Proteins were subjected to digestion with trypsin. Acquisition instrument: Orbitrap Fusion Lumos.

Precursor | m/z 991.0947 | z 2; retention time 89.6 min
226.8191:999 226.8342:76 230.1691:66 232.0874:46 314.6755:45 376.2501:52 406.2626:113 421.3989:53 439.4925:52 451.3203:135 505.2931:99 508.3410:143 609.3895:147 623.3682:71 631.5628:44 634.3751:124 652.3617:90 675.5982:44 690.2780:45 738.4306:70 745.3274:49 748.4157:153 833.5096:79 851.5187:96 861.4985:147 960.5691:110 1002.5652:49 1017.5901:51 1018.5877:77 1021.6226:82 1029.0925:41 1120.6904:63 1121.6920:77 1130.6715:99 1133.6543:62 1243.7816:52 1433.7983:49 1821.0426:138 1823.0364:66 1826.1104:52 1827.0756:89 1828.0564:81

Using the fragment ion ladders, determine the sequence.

With a charge of 2+, the precursor at m/z 991.0947 amounts to 1980.175 Da as a neutral molecule.

From the C-terminus, the y series, with water plus one proton (19.018) as its origin:
y1 451.3203: +432.3025 = K(+304.21)
y3 609.3895: +158.0692 = a gap, perhaps A + S, or G + T
y4 738.4306: +129.0411 = E
y5 851.5187: +113.0881 = L/I
y7 1021.6226: +170.1039 = a gap, perhaps A + V, or G + L/I
y8 1120.6904: +99.0678 = V
Spacing between the final y ion and MH+: 860.49 = a gap, left open

b ladder from the N-terminus, baseline proton = 1.007:
b1 406.2626: +405.2553 = T with the terminal +304.21
b3 634.3751: +228.1125 = a gap, perhaps D + L/I, or E + V, or M + P
b4 748.4157: +114.0406 = N
b5 861.4985: +113.0828 = L/I
b6 960.5691: +99.0706 = V
b7 1017.5901: +57.0210 = G
b8 1130.6715: +113.0814 = L/I

Reading, N- to C-terminus: [+304.2071]-T[228.1125]NLVGLLE[158.0692]K[+304.2071] (unresolved stretches are given as masses). Each L may be isoleucine.

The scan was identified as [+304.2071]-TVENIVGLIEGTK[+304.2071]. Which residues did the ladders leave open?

The gap of 228.1125 is VE, calculated 228.111.
The gap of 158.0692 is GT, calculated 158.069.
The peptide's calculated mass is 1980.175 Da.

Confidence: almost certain, 98%
Marked peaks: y_1 at 451.3203, y_3 at 609.3895, y_4 at 738.4306, y_5 at 851.5187, y_7 at 1021.6226, y_8 at 1120.6904, b_1 at 406.2626, b_3 at 634.3751, b_4 at 748.4157, b_5 at 861.4985, b_6 at 960.5691, b_7 at 1017.5901, b_8 at 1130.6715, y_5-H2O at 833.5096, y_8 13C at 1121.6920